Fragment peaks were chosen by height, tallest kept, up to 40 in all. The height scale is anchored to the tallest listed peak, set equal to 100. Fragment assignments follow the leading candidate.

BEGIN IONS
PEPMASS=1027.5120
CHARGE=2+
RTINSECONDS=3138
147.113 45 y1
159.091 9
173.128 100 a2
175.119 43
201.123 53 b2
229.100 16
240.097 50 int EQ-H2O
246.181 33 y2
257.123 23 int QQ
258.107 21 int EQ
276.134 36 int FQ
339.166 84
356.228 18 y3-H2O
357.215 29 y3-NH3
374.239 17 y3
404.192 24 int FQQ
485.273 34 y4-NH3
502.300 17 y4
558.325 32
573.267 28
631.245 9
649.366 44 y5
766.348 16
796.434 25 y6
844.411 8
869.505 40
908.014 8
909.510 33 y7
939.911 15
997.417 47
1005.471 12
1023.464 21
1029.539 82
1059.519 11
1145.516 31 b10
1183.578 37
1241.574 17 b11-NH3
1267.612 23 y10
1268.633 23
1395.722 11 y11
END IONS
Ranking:
* SLEQNSKDQDLFFQQVK - 99%
PTMs: none; Molecular formula: C90H140N24O31; Precursor mass error: -1.1 ppm; Matched intensity: 56%; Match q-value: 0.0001; Neutral mass: 2053.009 Da

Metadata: Organism: Arabidopsis thaliana. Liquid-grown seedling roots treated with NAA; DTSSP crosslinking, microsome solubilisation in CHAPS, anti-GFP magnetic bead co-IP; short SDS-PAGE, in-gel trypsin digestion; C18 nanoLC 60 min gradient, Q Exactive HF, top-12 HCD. Recorded for this sample: strain: Col-0; material: roots; treatment: naphthyl acetic acid; dose: 5 µM; time: 3 days after treatment (17 days growth); medium: 0.3x Murashige and Skoog, 1% sucrose, liquid; extract: anti-GFP co-immunoprecipitation of crosslinked microsomes. Proteins were digested with trypsin.